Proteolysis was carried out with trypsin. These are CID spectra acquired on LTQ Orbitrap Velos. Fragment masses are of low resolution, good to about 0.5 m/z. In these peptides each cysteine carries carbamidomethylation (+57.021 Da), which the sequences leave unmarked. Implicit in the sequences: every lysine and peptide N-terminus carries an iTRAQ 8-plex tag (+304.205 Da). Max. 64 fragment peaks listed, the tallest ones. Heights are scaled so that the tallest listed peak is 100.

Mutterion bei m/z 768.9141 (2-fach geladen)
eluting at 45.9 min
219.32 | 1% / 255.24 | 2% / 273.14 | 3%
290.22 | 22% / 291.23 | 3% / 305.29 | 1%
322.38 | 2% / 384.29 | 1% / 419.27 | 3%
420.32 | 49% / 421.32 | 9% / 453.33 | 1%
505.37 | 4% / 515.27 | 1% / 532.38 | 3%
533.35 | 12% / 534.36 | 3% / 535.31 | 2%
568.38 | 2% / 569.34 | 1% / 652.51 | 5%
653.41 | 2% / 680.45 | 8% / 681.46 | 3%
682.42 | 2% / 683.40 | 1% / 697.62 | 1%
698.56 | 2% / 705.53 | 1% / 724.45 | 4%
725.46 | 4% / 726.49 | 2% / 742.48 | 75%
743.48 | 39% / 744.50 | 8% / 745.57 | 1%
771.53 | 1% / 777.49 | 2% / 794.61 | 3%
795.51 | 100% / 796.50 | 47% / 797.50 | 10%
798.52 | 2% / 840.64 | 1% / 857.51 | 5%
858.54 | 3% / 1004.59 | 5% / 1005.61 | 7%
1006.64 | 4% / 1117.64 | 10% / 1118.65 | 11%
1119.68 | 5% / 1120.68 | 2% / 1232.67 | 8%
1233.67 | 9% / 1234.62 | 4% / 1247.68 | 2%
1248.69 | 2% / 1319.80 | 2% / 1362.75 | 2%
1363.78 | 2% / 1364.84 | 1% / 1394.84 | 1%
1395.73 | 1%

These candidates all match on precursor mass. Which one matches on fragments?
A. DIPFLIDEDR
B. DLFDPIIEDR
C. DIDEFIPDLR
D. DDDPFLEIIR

DLFDPIIEDR (B). Count of matched b and y ions: 11 for A, 15 for B, 6 for C and 5 for D.

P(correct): 0.99
Peaks accounted for:
mz,ion
795.51,b4
742.48,y6
420.32,b1
796.50,b4 13C
743.48,y6 13C
290.22,y2
533.35,b2
1118.65,b7
1117.64,y9
421.32,b1 13C
680.45,b3
1005.61,b6
1004.59,y8
652.51,a3
857.51,y7
1119.68,b7 13C
724.45,y6-18
505.37,a2
1006.64,b6 13C
681.46,b3 13C
273.14,y2-17
858.54,y7 13C
534.36,b2 13C
419.27,y3
532.38,y4
1247.68,b8
1362.75,b9